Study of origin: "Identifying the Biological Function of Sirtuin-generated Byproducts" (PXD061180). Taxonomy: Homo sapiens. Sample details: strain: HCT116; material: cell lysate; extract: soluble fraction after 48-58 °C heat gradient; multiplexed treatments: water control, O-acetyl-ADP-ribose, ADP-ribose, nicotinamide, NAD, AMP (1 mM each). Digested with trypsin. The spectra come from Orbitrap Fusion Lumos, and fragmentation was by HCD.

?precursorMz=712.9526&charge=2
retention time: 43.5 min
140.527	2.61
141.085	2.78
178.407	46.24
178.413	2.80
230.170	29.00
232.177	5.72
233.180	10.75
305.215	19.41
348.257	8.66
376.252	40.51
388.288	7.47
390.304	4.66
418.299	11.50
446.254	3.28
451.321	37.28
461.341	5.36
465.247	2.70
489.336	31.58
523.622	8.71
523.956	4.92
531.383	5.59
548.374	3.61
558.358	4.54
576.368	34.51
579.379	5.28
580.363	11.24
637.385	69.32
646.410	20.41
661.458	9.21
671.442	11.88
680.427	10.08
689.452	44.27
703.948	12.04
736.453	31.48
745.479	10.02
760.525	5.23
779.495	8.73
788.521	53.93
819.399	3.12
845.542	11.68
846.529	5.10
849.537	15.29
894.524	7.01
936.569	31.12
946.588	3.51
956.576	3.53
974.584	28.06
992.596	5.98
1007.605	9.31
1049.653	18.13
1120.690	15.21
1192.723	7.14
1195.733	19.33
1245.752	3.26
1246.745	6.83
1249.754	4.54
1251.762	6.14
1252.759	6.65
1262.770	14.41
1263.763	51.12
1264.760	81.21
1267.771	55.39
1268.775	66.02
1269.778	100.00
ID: [TMTpro]-LLDVTQK[TMTpro] (highly likely)
PTMs: a TMTpro tag on the N-terminus and a TMTpro tag on K7
Molecular formula: C52[13C]14H115N11[15N]4O18
Intensity explained: 17%
Bonds covered: 6 of 6
Annotation:
451.321 → y1
579.379 → y2
680.427 → y3
779.495 → y4
894.524 → y5
1007.605 → y6
418.299 → b1
531.383 → b2
646.410 → b3
745.479 → b4
846.529 → b5
974.584 → b6
956.576 → b6-H2O
390.304 → a1
946.588 → a6
703.948 → precursor-H2O++
305.215 → whole tag